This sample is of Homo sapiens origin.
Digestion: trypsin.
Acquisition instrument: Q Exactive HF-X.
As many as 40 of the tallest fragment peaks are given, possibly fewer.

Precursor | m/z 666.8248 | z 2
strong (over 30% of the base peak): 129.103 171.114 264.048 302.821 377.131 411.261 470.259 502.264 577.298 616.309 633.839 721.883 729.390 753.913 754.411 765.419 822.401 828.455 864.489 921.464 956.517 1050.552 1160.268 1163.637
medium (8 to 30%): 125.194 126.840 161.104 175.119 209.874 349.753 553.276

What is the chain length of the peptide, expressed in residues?
Residue count: 11.

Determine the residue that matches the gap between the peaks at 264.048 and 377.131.
Here the gap is 113.083, a match for leucine or isoleucine (L/I) with its residue mass of 113.084.

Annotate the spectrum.
175.119 = y1 +R, 502.264 = y4 +PET, 616.309 = y5 +N, 729.390 = y6 +L, 828.455 = y7 +V, 956.517 = y8 +Q, 264.048 = b2 +NC[+45.9877], 377.131 = b3 +L

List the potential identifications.
NC[+45.9877]LQVLNPETR
Conf.: almost certain